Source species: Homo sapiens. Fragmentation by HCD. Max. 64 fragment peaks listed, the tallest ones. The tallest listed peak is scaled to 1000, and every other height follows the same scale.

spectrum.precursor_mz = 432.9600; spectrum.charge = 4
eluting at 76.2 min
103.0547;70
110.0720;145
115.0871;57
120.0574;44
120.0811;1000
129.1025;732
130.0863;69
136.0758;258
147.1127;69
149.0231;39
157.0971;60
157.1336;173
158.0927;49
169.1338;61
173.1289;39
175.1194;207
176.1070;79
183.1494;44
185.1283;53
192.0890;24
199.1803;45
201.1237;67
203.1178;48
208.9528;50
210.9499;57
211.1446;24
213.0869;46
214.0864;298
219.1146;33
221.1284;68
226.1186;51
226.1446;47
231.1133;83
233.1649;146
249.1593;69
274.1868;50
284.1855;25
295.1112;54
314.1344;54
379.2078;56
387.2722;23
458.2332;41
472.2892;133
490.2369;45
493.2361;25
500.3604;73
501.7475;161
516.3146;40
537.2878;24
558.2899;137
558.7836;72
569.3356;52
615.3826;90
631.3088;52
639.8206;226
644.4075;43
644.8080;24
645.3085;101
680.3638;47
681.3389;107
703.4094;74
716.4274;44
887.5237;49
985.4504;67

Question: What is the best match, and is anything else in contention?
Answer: GVFM(+15.99)YISNRHEFGR
Conf.: very likely

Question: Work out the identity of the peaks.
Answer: 175.1194: y1, 379.2078: y3, 645.3085: y5, 458.2332: y7++, 501.7475: y8++, 558.2899: y9++, 639.8206: y10++, 157.0971: b2, 158.0927: y1-NH3, 490.2369: y4-H2O, 985.4504: y8-NH3, 493.2361: y8-NH3++, 631.3088: y10-NH3++, 129.1025: a2, 173.1289: int IS-CO, 201.1237: int IS, 295.1112: int FM(+15.99), 110.0720: imm H, 120.0811: imm F, 136.0758: imm Y

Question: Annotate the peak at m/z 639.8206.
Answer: The peak at m/z 639.8206 comes from y10++, that is, the last 10 residues (YISNRHEFGR), charge 2+.